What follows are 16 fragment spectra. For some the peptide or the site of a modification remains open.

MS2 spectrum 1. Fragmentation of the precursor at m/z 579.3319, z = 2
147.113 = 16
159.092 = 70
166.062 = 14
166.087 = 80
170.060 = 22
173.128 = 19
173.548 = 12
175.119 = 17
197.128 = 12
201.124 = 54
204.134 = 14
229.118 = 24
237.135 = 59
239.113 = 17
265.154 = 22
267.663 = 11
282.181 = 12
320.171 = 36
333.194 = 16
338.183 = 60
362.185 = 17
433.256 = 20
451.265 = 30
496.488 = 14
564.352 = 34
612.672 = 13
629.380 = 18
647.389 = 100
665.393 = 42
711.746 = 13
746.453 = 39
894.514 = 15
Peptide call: VHTLLTVEVF, secure
Mass error: +0.0 ppm | Source protein: Splicing factor 3B subunit 3 (SF3B3, Q15393) | Peptide ends: one end was not made by the enzyme | Stretches of unproven order: V1-H2, V7-E8
Fragment ions: 166.087 is y1; 173.128 is internal TV-CO; 201.124 is internal TV; 229.118 is internal VE; 237.135 is b2; 239.113 is internal HT; 265.154 is y2; 320.171 is b3-H2O; 338.183 is b3; 433.256 is b4-H2O; 451.265 is b4; 564.352 is b5; 647.389 is b6-H2O; 665.393 is b6; 746.453 is b7-H2O

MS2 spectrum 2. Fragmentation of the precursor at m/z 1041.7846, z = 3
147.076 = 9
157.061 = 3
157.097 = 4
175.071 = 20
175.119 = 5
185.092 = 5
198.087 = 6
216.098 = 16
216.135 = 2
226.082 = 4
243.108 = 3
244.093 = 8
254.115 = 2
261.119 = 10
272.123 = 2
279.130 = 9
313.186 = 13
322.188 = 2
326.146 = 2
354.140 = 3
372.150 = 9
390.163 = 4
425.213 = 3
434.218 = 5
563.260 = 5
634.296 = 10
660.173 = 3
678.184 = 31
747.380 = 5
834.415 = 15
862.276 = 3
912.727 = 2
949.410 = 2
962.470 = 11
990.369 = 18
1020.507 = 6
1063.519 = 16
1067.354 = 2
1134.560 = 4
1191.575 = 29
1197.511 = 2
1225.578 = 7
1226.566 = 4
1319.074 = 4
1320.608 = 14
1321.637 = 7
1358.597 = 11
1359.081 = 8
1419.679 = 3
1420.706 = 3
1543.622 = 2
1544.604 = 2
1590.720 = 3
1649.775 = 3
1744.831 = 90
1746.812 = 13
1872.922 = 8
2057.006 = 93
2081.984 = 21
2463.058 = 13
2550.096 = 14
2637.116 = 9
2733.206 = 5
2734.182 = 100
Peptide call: SSSQP(ox)SSCCS(-h2o)DPSKPGGNVEGATQSLAEQMR, outside chance; else SSSQPSSCCS(-h2o)DP(ox)SKPGGNVEGATQSLAEQMR, outside chance
The peaks do not settle the modification site.
Fragment ions, assuming the first: 147.076 is a2; 157.061 is b2-H2O; 157.097 is internal PS-CO; 175.071 is b2; 175.119 is y1; 185.092 is internal PS; 198.087 is internal SQ-H2O; 216.098 is internal SQ; 216.135 is internal SK; 244.093 is b3-H2O; 313.186 is internal PSK; 326.146 is internal PGGN; 372.150 is b4-H2O; 390.163 is b4; 425.213 is internal PGGNV; 434.218 is y3; 563.260 is y4; 634.296 is y5; 747.380 is y6; 834.415 is y7; 962.470 is y8; 1020.507 is y20-NH3++; 1063.519 is y9; 1067.354 is b11; 1134.560 is y10; 1191.575 is y11; 1320.608 is y12; 1358.597 is y27-H2O++; 1359.081 is y27-NH3++; 1419.679 is y13; 1744.831 is y17; 1872.922 is y18; 2057.006 is y20; 2734.182 is y27

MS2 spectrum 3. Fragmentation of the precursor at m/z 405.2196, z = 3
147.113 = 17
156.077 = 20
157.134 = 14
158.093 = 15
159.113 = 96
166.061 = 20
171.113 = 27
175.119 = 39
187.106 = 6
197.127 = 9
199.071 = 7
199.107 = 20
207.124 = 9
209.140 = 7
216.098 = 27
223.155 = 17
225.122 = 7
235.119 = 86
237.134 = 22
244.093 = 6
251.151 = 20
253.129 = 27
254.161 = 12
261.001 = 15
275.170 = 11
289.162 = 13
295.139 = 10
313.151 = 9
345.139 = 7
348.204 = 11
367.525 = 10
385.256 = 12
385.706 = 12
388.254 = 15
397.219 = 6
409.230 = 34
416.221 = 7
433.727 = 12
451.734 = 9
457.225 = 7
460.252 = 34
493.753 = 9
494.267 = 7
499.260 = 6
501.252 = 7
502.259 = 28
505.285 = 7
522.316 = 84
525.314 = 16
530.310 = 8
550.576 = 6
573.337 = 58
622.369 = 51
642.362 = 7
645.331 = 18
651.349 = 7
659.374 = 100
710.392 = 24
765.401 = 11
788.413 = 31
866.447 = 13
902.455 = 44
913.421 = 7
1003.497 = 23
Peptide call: IPTNEHLRPH, secure
Mass error: +0.5 ppm | Source protein: Transformation/transcription domain-associated protein (TRRAP, Q9Y4A5) | Peptide ends: one end was not made by the enzyme | Stretches of unproven order: none
Fragment ions: 156.077 is y1; 235.119 is y2-H2O; 253.129 is y2; 295.139 is internal PTN-H2O; 313.151 is internal PTN; 345.139 is internal TNE; 367.525 is y9+++; 385.706 is y6-H2O++; 409.230 is y3; 451.734 is y7++; 502.259 is y8++; 505.285 is y4-NH3; 522.316 is y4; 659.374 is y5; 788.413 is y6; 902.455 is y7; 1003.497 is y8

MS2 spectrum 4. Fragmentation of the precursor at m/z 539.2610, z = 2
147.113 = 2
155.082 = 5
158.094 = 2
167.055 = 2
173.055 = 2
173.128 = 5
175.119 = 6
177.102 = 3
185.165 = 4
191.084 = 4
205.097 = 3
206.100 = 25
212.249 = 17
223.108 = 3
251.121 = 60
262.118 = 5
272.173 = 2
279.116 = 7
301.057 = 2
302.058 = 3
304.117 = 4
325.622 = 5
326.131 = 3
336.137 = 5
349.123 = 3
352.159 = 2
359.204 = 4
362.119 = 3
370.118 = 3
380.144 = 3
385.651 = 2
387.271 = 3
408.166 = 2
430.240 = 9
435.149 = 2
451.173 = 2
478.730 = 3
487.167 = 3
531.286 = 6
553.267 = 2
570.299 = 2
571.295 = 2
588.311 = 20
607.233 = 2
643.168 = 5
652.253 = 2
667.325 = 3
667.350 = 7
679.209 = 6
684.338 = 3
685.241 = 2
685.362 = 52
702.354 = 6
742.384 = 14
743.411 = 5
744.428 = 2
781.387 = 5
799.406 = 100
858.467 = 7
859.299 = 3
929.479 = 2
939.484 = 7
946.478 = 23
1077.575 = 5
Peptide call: MFGGPGTASRP, secure
Mass error: +0.1 ppm | Source protein: Vimentin (VIM, P08670) | Peptide ends: one end was not made by the enzyme | Stretches of unproven order: R10-P11
Fragment ions: 155.082 is internal GP; 177.102 is internal FG-CO; 205.097 is internal FG; 251.121 is a2; 262.118 is internal FGG; 272.173 is y2; 279.116 is b2; 336.137 is b3; 359.204 is y3; 430.240 is y4; 531.286 is y5; 570.299 is y6-H2O; 588.311 is y6; 667.350 is y7-H2O; 685.362 is y7; 742.384 is y8; 781.387 is y9-H2O; 799.406 is y9; 946.478 is y10

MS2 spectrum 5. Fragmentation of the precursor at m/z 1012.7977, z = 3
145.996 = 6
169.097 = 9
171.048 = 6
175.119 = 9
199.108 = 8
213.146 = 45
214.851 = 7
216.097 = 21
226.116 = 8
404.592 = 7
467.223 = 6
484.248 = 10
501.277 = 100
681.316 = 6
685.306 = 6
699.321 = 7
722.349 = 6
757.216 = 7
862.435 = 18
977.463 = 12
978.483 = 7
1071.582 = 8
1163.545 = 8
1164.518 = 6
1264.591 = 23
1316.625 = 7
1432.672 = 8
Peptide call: SQMSTPTLEEEPASNPATWDFVDPTQR as its M+2 isotope, probable
Source protein: Mediator of RNA polymerase II transcription subunit 13-like (MED13L, Q71F56) | Stretches of unproven order: S1-Q2, M3-N15, P16-A17, F21-D23, P24-Q26
Fragment ions: 169.097 is internal PA; 175.119 is y1; 199.108 is internal TP; 216.097 is b2; 467.223 is internal PASNP; 484.248 is y4-NH3; 501.277 is y4; 699.321 is internal PTLEEE; 862.435 is y7; 977.463 is y8; 1163.545 is y9; 1264.591 is y10; 1432.672 is y12

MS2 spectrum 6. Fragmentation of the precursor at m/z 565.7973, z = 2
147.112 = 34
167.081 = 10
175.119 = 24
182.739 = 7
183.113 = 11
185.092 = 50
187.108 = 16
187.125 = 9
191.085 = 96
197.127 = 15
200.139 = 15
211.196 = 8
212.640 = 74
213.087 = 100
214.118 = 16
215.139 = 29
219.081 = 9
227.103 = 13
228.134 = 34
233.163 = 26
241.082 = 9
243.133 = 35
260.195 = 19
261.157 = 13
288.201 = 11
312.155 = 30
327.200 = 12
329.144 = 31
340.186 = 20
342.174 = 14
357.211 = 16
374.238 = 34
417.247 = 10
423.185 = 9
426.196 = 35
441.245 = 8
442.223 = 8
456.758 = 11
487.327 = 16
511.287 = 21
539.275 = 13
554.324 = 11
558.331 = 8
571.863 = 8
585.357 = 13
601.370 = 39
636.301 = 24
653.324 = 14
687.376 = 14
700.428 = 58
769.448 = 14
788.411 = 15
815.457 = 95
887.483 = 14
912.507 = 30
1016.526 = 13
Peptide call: SMPDVNLNLK, secure
Mass error: -0.1 ppm | Source protein: Neuroblast differentiation-associated protein AHNAK (AHNAK, Q09666) | Peptide ends: one end was not made by the enzyme | Stretches of unproven order: S1-M2
Fragment ions: 147.112 is y1; 191.085 is a2; 219.081 is b2; 260.195 is y2; 312.155 is internal PDV; 327.200 is internal VNL; 329.144 is internal DVN; 342.174 is internal NLN; 357.211 is y3-NH3; 374.238 is y3; 426.196 is internal PDVN; 441.245 is internal VNLN; 456.758 is y8++; 487.327 is y4; 601.370 is y5; 653.324 is internal PDVNLN; 700.428 is y6; 815.457 is y7; 912.507 is y8

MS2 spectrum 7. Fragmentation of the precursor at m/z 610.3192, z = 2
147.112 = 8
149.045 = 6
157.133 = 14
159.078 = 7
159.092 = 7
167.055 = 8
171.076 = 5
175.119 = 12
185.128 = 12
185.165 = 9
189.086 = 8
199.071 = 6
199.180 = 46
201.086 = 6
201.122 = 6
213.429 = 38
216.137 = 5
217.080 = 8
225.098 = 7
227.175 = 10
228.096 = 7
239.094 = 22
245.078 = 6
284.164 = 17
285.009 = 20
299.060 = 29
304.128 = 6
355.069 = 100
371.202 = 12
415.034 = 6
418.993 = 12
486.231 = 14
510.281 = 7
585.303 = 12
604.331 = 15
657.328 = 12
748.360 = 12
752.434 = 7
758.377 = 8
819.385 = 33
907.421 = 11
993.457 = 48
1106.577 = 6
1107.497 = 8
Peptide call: LLSSAYVDSHK, secure
Mass error: -0.5 ppm | Source protein: Small ribosomal subunit protein mS27 (MRPS27, Q92552) | Peptide ends: one end was not made by the enzyme | Stretches of unproven order: S3-A5, S9-H10
Fragment ions: 147.112 is y1; 199.180 is a2; 227.175 is b2; 371.202 is y3; 486.231 is y4; 585.303 is y5; 748.360 is y6; 993.457 is y9

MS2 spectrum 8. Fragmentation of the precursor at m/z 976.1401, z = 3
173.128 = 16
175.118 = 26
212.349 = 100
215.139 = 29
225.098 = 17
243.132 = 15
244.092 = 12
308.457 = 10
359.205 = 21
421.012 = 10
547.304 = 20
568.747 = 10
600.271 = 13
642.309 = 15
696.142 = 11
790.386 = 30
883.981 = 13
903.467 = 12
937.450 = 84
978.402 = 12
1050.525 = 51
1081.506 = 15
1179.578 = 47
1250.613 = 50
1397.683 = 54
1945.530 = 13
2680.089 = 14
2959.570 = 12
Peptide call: LEDNKEHSFEVSLFAELFNEMLQR as its M+1 isotope, probable; else LEDN(deam)KEHSFEVSLFAELFNEMLQR, outside chance
A deamidated peptide is hard to tell from a heavier isotope of the unmodified one.
Source protein: Cell division cycle and apoptosis regulator protein 1 (CCAR1, Q8IX12) | Stretches of unproven order: L1-E2, D3-L13, N19-E20, M21-Q23
Fragment ions, assuming the first: 175.118 is y1; 215.139 is a2; 225.098 is internal HS; 243.132 is b2; 244.092 is internal NE; 547.304 is y4; 790.386 is y6; 937.450 is y7; 1050.525 is y8; 1179.578 is y9; 1250.613 is y10; 1397.683 is y11

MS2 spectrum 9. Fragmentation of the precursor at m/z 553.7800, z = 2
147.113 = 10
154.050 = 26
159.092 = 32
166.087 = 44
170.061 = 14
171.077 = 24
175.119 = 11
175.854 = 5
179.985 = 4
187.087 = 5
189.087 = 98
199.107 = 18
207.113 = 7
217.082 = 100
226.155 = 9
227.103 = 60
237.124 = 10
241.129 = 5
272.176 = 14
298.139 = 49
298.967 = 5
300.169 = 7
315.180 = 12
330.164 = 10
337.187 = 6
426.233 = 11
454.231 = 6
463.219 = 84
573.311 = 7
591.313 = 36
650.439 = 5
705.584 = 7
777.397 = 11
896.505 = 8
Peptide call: SELWKPEAF, secure
Mass error: +0.9 ppm | Source protein: Lysine-specific demethylase 3B (KDM3B, Q7LBC6) | Peptide ends: one end was not made by the enzyme | Stretches of unproven order: S1-E2, P6-E7
Fragment ions: 159.092 is immonium W; 166.087 is y1; 189.087 is a2; 199.107 is internal PE-CO; 217.082 is b2; 226.155 is internal KP; 227.103 is internal PE; 237.124 is y2; 272.176 is internal LW-CO; 298.139 is internal PEA; 300.169 is internal LW; 315.180 is internal WK; 330.164 is b3; 426.233 is internal KPEA; 463.219 is y4; 573.311 is y5-H2O; 591.313 is y5; 777.397 is y6

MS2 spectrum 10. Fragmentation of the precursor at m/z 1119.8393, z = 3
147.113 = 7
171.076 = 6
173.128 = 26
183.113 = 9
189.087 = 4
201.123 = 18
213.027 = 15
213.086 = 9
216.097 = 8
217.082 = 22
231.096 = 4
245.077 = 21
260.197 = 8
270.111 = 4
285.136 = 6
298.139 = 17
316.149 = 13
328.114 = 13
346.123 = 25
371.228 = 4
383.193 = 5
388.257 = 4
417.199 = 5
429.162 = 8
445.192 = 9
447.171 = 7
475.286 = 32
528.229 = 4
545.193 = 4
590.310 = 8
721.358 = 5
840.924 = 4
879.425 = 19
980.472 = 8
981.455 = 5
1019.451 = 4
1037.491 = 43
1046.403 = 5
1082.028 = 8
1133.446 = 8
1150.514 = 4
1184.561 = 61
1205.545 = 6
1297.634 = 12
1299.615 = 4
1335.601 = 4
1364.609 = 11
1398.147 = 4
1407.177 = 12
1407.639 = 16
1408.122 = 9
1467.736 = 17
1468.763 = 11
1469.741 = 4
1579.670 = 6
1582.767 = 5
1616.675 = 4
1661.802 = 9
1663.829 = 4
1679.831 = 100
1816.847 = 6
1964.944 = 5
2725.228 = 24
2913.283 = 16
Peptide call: VTDETSGCSLTCAQFH(ox)PD(-h2o)GLIFGTGTMDSQIK, uncertain
Fragment ions: 147.113 is y1; 171.076 is internal TS-H2O; 173.128 is a2; 183.113 is b2-H2O; 189.087 is internal TS; 201.123 is b2; 213.086 is internal ET-H2O; 216.097 is internal SQ; 217.082 is internal TD; 231.096 is internal ET; 245.077 is internal DE; 260.197 is y2; 298.139 is b3-H2O; 316.149 is b3; 328.114 is internal TDE-H2O; 346.123 is internal TDE; 371.228 is y3-NH3; 388.257 is y3; 417.199 is a4; 445.192 is b4; 447.171 is internal TDET; 475.286 is y4; 528.229 is b5-H2O; 590.310 is y5; 721.358 is y6; 879.425 is y8; 980.472 is y9; 981.455 is y18++; 1037.491 is y10; 1184.561 is y11; 1297.634 is y12; 1398.147 is y27-NH3++; 1467.736 is y14; 1661.802 is y16; 2725.228 is y26; 2913.283 is y28

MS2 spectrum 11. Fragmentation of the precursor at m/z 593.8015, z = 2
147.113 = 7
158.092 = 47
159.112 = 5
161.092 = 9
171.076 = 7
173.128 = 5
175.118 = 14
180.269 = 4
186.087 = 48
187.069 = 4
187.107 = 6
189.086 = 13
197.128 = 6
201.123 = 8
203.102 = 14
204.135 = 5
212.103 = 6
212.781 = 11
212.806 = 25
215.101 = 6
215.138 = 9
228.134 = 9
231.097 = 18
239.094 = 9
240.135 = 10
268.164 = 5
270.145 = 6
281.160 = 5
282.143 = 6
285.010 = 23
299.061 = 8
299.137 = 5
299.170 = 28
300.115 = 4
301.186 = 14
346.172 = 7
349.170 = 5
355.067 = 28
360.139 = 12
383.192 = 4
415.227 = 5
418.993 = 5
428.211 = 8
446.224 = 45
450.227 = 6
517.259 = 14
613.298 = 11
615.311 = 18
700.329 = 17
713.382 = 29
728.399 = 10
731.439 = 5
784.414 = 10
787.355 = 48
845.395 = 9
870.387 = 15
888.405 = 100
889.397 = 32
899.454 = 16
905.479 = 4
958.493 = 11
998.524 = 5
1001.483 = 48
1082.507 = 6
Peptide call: STVDAPVAPSDK, secure
Mass error: +0.6 ppm | Source protein: Presequence protease, mitochondrial (PITRM1, Q5JRX3) | Peptide ends: one end was not made by the enzyme | Stretches of unproven order: S1-T2, P6-V7, S10-D11
Fragment ions: 147.113 is y1; 161.092 is a2; 171.076 is b2-H2O; 189.086 is b2; 270.145 is b3-H2O; 349.170 is y3; 428.211 is y4-H2O; 446.224 is y4; 450.227 is y9++; 517.259 is y5; 713.382 is y7; 784.414 is y8; 899.454 is y9; 998.524 is y10

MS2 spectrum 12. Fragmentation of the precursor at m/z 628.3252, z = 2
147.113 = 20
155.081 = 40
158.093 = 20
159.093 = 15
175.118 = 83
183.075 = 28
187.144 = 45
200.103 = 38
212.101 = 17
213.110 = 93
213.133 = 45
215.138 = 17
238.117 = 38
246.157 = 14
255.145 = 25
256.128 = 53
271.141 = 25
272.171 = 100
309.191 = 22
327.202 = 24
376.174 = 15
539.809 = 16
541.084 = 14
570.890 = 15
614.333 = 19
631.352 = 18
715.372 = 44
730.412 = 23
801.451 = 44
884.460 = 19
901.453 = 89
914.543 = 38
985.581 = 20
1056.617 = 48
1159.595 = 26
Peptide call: PGTVWTNVEPR, secure
Mass error: +0.1 ppm | Source protein: Protein capicua homolog (CIC, Q96RK0) | Stretches of unproven order: P1-G2, N7-E9
Fragment ions: 155.081 is b2; 158.093 is y1-NH3; 159.093 is immonium W; 175.118 is y1; 238.117 is b3-H2O; 255.145 is y2-NH3; 256.128 is b3; 272.171 is y2; 614.333 is y5; 715.372 is y6; 901.453 is y7

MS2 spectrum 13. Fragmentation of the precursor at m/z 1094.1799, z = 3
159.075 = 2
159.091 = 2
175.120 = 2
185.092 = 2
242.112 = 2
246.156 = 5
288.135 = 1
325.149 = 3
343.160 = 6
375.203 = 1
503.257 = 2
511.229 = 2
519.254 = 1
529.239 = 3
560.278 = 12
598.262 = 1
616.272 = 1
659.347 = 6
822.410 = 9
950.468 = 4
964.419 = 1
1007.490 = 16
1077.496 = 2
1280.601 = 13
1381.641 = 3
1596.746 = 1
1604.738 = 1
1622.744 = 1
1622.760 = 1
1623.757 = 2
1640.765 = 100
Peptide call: unassigned

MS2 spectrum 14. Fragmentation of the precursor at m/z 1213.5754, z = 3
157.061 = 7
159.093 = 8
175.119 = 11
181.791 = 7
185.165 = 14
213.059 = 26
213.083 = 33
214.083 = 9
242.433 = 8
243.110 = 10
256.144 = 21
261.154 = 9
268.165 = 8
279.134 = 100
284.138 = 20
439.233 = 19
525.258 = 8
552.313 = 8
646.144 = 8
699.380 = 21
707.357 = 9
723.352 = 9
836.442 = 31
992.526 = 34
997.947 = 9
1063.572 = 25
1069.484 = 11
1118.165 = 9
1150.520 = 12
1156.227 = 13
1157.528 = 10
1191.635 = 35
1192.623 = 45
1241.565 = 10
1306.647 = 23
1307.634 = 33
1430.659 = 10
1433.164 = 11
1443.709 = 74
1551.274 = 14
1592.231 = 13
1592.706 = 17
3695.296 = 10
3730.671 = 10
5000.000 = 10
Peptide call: GLPWSCSVEDVQNFLSDCTIHDGAAGVHFIYTR as its M+1 isotope, probable
Source protein: Heterogeneous nuclear ribonucleoprotein F (HNRNPF, P52597) | Stretches of unproven order: G1-P3, S5-I20, G23-A24, G26-V27, Y31-T32
Fragment ions: 159.093 is immonium W; 175.119 is y1; 268.165 is b3; 439.233 is y3; 552.313 is y4; 699.380 is y5; 836.442 is y6; 992.526 is y8; 1063.572 is y9; 1157.528 is b21-H2O++; 1191.635 is y11; 1306.647 is y12; 1443.709 is y13; 1592.706 is y29++

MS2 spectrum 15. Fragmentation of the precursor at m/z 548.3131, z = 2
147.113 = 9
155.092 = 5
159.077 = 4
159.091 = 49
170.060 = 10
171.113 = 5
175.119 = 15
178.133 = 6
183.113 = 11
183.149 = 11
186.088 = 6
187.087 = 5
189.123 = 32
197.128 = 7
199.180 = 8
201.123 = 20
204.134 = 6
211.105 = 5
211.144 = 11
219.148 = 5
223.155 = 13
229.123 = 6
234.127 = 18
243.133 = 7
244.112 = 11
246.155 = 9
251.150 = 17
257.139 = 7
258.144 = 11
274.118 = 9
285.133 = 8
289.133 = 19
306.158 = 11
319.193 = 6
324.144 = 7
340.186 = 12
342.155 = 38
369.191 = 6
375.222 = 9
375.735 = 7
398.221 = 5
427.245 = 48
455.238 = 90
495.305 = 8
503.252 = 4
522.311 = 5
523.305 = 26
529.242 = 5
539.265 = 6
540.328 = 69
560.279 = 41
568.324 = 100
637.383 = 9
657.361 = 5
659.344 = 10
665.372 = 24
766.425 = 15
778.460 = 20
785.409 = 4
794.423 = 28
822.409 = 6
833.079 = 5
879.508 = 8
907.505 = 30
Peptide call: LGFHLPLEVA, secure
Mass error: -0.7 ppm | Source protein: Plectin (PLEC, Q15149) | Peptide ends: one end was not made by the enzyme | Stretches of unproven order: L1-G2, F3-H4, V9-A10
Fragment ions: 171.113 is b2; 189.123 is y2; 340.186 is internal PLE; 342.155 is internal GFH; 398.221 is internal FHL; 427.245 is a4; 455.238 is b4; 540.328 is a5; 568.324 is b5; 637.383 is a6; 665.372 is b6; 778.460 is b7; 879.508 is a8; 907.505 is b8

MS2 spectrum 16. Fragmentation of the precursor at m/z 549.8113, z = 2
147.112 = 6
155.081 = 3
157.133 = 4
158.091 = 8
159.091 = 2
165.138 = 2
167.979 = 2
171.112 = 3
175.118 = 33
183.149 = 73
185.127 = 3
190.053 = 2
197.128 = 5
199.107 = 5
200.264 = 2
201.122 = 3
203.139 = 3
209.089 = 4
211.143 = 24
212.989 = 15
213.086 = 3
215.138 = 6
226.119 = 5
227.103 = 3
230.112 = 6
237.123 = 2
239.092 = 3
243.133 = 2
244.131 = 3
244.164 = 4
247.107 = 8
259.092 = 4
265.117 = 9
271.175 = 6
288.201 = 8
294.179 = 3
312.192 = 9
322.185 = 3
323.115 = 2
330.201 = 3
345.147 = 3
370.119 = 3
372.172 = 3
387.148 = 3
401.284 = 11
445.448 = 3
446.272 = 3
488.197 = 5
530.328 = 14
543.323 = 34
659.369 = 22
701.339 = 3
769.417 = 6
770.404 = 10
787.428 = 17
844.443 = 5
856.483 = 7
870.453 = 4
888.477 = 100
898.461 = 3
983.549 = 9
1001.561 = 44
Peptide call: PLTQEELLR, secure
Mass error: -0.0 ppm | Source protein: Vacuolar protein sorting-associated protein 72 homolog (VPS72, Q15906) | Stretches of unproven order: none
Fragment ions: 158.091 is y1-NH3; 175.118 is y1; 183.149 is a2; 197.128 is internal LT-H2O; 211.143 is b2; 215.138 is internal LT; 230.112 is internal TQ; 243.133 is internal EL; 259.092 is internal EE; 271.175 is y2-NH3; 288.201 is y2; 294.179 is b3-H2O; 312.192 is b3; 387.148 is internal QEE; 401.284 is y3; 488.197 is internal TQEE; 530.328 is y4; 659.369 is y5; 769.417 is y6-H2O; 770.404 is y6-NH3; 787.428 is y6; 888.477 is y7; 983.549 is y8-H2O; 1001.561 is y8

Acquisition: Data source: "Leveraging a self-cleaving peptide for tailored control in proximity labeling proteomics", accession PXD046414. This sample is of Homo sapiens origin. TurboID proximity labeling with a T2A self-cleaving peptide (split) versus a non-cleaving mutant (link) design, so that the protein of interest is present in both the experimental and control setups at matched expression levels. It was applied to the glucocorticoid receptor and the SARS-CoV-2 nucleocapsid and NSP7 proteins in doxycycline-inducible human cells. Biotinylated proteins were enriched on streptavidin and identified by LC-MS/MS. The digesting enzyme was trypsin. The mass spectrometer was Q Exactive HF. Charge deconvolution was applied to those fragments whose charge was readable.